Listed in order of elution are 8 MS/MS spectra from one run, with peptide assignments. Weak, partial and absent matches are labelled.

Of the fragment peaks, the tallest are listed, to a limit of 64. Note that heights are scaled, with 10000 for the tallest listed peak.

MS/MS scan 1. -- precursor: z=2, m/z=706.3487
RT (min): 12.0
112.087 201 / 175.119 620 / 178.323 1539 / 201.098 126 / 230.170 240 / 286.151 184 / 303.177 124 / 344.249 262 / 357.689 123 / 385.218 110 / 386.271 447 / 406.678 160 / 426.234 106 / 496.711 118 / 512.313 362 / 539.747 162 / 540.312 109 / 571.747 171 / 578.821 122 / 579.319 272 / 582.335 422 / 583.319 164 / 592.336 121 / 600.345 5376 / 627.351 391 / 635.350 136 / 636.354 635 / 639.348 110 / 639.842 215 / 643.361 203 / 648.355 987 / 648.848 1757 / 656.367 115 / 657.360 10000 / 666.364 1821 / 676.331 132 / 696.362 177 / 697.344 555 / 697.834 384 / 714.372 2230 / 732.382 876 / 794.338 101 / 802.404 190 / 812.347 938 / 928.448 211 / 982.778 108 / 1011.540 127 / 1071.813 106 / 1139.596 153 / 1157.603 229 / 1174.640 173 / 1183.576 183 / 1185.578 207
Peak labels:
175.119 y1
303.177 y2
600.345 y5
802.404 y7
386.271 b1
812.347 b5
406.678 b5++
286.151 y2-NH3
385.218 y3-NH3
582.335 y5-H2O
583.319 y5-NH3
928.448 y9-H3PO4
512.313 b3-H3PO4
714.372 b5-H3PO4
794.338 b5-H2O
357.689 b5-H3PO4++
1011.540 b8-H3PO4
1139.596 b9-H3PO4
657.360 prec-H3PO4++
697.344 prec-H2O++
697.834 prec-NH3++
426.234 int PTVQ
112.087 immonium R-NH3
230.170 cleaved tag
Proposed peptide: (+229.16)-RGS(+79.97)SDPTVQR (medium)

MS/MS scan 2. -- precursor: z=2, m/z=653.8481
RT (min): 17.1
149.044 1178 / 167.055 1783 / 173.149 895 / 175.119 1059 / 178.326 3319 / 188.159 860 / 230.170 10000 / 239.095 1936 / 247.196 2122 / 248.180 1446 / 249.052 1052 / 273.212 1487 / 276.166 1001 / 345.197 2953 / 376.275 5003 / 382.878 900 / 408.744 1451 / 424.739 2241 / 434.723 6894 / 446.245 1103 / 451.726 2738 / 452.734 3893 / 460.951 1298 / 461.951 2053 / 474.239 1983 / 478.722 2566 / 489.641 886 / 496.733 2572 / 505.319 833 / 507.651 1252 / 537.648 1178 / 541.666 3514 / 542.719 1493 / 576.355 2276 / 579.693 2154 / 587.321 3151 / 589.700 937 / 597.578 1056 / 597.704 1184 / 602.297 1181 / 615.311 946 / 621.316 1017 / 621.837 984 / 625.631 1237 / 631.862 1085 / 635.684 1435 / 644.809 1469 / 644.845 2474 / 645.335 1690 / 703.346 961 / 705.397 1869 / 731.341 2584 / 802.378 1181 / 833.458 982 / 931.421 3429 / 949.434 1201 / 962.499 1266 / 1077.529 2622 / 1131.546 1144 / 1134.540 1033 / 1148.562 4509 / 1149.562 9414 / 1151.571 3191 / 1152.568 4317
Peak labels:
376.275 y1
505.319 y2
576.355 y3
705.397 y4
602.297 b3
731.341 b4
802.378 b5
931.421 b6
703.346 a4
644.845 prec-H2O++
645.335 prec-NH3++
230.170 cleaved tag
Proposed peptide: (+229.16)-EENEAEK(+229.16) (low)

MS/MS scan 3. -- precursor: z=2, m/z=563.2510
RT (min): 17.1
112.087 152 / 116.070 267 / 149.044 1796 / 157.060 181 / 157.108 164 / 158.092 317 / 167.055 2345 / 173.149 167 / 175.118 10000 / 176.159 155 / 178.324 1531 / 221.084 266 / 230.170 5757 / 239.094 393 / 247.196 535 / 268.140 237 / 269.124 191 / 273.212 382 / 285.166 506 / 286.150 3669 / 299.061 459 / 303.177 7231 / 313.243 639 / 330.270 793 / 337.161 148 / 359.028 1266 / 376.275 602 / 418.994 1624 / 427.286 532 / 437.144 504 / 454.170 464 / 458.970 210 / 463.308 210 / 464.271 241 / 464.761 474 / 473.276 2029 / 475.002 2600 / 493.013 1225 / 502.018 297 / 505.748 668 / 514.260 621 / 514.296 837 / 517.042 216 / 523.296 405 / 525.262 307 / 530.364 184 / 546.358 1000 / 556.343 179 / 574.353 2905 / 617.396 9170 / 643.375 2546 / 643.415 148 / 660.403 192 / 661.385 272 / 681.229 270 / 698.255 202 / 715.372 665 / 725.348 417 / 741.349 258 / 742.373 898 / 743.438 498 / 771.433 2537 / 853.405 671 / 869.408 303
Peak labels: -
Proposed peptide: no reliable match

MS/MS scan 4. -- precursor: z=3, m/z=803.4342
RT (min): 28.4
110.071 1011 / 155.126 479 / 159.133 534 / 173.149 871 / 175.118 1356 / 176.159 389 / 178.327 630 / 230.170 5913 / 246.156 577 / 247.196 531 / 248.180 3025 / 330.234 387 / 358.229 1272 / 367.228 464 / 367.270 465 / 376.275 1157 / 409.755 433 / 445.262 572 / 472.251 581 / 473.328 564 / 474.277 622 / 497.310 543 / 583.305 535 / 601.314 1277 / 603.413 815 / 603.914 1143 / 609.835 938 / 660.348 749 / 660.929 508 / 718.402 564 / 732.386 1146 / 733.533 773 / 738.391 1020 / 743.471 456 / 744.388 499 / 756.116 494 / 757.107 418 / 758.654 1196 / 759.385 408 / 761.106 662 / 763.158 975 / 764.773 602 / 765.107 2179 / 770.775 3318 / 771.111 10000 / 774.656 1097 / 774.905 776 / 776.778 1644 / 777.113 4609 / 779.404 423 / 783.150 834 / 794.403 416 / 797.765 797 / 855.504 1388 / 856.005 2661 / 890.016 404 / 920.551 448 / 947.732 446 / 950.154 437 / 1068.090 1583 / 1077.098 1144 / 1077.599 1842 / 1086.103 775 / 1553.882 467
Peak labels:
376.275 y1
733.533 y2
367.270 y2++
603.413 y4++
660.929 y5++
855.504 y8++
358.229 b1
445.262 b2
890.016 y9-H3PO4++
601.314 b4-H3PO4
330.234 a1
770.775 prec-H3PO4+++
797.765 prec-NH3+++
230.170 cleaved tag
603.914 y4++ isotope
856.005 y8++ isotope
Proposed peptide: (+229.16)-QSSS(+79.97)PYEDK(+229.16)DK(+229.16)K(+229.16) (medium)

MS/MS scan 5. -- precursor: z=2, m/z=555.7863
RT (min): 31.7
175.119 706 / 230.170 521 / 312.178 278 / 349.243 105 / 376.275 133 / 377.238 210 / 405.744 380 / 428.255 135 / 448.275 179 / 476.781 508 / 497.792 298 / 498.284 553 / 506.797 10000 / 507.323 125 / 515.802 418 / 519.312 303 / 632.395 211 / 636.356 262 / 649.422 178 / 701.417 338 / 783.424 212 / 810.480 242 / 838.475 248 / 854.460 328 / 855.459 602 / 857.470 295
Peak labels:
175.119 y1
312.178 y2
377.238 b1
448.275 b2
519.312 b3
632.395 b4
636.356 y6-H3PO4
701.417 b5-H3PO4
838.475 b6-H3PO4
349.243 a1
506.797 prec-H3PO4++
230.170 cleaved tag
Proposed peptide: (+229.16)-FAAIS(+79.97)HR (fairly high)

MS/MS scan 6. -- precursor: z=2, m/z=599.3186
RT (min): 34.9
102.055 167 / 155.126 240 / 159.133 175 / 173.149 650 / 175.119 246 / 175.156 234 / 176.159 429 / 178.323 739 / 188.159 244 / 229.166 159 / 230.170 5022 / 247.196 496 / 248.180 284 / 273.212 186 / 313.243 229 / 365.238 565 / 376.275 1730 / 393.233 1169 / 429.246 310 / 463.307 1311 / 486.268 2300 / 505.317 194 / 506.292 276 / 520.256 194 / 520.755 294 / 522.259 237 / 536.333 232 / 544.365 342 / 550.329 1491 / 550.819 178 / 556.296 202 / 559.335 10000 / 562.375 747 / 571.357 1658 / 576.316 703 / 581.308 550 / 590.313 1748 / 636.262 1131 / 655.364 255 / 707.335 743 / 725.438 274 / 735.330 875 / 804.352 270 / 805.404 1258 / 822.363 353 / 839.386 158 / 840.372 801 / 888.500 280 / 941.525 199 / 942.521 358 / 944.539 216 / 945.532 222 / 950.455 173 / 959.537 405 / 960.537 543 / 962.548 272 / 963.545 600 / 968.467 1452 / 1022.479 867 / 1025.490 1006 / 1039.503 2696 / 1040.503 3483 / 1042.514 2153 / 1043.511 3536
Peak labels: -
Proposed peptide: no peptide assigned

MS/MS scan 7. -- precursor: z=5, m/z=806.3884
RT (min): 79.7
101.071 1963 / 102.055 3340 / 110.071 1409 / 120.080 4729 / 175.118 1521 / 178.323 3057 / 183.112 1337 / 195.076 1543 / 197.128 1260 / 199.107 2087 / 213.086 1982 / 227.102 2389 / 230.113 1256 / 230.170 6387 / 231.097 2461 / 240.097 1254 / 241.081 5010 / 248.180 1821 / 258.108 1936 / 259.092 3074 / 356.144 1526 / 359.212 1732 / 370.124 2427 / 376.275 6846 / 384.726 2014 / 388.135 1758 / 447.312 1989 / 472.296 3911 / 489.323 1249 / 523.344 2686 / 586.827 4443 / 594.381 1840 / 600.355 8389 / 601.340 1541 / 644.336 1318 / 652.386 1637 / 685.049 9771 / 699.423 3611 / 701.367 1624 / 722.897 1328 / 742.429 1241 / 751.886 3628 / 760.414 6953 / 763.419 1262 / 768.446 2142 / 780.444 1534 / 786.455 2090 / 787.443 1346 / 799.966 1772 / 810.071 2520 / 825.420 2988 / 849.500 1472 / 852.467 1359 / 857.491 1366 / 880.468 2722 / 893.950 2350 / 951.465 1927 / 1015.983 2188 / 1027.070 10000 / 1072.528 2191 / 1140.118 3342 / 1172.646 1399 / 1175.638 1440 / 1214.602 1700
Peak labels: -
Proposed peptide: none found

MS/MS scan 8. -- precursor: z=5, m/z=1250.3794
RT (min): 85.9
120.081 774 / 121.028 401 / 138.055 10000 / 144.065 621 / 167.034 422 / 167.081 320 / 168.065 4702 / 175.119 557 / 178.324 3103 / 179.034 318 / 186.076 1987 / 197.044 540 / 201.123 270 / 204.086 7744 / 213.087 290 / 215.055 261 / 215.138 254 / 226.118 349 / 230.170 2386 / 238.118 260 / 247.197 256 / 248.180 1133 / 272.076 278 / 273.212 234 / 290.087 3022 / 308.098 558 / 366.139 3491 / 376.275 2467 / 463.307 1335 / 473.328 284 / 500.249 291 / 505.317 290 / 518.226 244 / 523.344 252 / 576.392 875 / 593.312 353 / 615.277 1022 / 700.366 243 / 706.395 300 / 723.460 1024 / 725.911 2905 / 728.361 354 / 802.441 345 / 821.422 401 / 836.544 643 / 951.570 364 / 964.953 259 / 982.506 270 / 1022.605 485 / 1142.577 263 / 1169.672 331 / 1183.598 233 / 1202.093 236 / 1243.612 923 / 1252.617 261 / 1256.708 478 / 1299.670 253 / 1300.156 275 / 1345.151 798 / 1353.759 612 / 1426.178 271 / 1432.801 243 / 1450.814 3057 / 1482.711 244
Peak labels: -
Proposed peptide: none found

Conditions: The sample derives from Mus musculus. The sample: strain: C57BL/6J; material: quadriceps muscle; extract: TiO2 phosphopeptide enrichment (acetyl-lysine flow-through); sex: female; mixed groups: young, aged, aged + Corylin, pooled reference. Digestion of the proteins employed trypsin. Acquisition was done on Orbitrap Fusion Lumos.